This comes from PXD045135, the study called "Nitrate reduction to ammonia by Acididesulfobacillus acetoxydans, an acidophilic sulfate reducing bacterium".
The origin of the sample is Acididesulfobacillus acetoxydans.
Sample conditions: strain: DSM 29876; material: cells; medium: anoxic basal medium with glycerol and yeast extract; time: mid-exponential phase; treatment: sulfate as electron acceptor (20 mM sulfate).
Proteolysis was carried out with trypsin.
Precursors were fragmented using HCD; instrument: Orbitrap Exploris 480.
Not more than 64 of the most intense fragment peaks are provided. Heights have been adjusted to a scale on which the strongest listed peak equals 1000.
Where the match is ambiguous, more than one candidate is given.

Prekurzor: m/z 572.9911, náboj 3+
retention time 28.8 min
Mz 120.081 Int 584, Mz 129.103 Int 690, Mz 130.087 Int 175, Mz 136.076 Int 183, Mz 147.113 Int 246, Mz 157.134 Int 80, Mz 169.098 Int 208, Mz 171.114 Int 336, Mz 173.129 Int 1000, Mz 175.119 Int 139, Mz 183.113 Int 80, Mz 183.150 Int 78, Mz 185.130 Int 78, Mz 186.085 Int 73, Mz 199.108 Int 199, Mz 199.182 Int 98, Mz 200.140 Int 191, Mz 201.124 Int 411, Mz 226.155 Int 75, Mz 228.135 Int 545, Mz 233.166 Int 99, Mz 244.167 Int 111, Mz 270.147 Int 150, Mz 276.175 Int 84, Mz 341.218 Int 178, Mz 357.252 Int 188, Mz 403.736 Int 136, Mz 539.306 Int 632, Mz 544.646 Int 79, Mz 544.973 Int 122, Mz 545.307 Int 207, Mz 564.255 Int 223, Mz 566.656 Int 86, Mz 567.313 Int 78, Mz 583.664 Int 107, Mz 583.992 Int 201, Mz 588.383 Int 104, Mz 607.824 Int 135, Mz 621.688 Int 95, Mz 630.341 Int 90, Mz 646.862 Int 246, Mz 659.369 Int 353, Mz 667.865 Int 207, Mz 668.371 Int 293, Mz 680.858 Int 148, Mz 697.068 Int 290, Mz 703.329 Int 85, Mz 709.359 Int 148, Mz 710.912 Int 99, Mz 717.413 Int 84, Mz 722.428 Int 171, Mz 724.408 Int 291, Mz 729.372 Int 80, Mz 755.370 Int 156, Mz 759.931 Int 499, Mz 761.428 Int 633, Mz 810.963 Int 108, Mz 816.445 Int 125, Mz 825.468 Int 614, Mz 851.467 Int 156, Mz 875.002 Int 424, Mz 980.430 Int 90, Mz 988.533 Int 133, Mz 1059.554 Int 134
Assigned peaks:
* 147.11 = y1 +K
* 357.25 = y3 +PL
* 722.43 = y6 +FAF
* 851.47 = y7 +E
* 988.53 = y8 +H
* 1059.55 = y9 +A
* 667.87 = y11²⁺ +FK
* 724.41 = y12²⁺ +I
* 759.93 = y13²⁺ +A
* 539.31 = y14³⁺ +P
* 199.11 = b2 +TP
* 270.15 = b3 +A
* 680.86 = b12²⁺
* 729.37 = b13²⁺ +P
* 129.10 = y1-H2O
* 130.09 = y1-NH3
* 171.11 = a2
* 567.31 = p-NH3³⁺
* 120.08 = imm. F
* 668.37 = y11²⁺ 13C
Proposed sequence: TPAIFKAHEFAFPLK - 99%
PTMs: none; Elemental formula: C85H125N19O19; Monoisotopic mass: 1715.9399 Da; Error: +6.7 ppm; Intensity explained: 38%; Backbone bonds with an ion: 11 of 14; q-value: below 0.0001; Protein: CoB--CoM heterodisulfide reductase iron-sulfur subunit A 2 (DEACI_0456, A0A8S0XUX4); Residues: 130-144; Taxon: Acididesulfobacillus acetoxydans; Measured neutral mass: 1715.951 Da; Order not fixed by the main ion series: F5-K6, F10-F12